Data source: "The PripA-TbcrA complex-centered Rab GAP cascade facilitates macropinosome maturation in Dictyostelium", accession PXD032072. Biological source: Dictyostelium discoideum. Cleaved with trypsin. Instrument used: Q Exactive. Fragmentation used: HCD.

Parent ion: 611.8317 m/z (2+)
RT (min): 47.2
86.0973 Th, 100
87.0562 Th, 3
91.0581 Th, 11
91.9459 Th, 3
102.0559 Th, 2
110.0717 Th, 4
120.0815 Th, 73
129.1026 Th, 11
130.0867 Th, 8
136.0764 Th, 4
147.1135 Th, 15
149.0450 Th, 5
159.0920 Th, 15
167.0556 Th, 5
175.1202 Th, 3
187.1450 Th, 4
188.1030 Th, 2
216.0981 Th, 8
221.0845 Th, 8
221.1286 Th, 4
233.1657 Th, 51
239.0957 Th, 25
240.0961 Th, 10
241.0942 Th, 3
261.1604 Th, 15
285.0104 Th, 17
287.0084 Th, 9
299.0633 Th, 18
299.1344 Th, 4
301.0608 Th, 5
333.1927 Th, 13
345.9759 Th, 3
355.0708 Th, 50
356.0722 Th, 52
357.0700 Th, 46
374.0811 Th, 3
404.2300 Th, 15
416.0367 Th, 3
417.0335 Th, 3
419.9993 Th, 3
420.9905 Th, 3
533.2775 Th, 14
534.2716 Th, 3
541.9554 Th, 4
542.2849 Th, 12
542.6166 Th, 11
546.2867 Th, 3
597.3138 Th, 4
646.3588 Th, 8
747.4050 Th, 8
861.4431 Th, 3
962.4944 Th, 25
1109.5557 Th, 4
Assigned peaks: y1 +K 147.1135; y2 +W 333.1927; y3 +A 404.2300; y4 +E 533.2775; y5 +I 646.3588; y6 +T 747.4050; y7 +N 861.4431; y8 +T 962.4944; y9 +F 1109.5557; b2 +IF 261.1604; y1-18 129.1026; y1-17 130.0867; y9-18^2 546.2867; a2 233.1657; int TN-28 188.1030; int TN 216.0981; L/I immonium 86.0973; N immonium 87.0562; E immonium 102.0559; F immonium 120.0815; W immonium 159.0920
Possible peptides:
1. IFTNTIEAWK	99%
PTMs: none
Monoisotopic mass: 1221.6394 Da
Precursor mass error: +7.7 ppm
Intensity explained: 54%
Bond coverage: 9 of 9
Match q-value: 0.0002
Protein match: Adenylate cyclase-associated CAP C-terminal domain-containing protein (DDB_G0275519, Q86IB4)
Position in protein: 130-139
Taxon: Dictyostelium discoideum
Measured neutral mass: 1221.649 Da
Order not shown by the fragments: none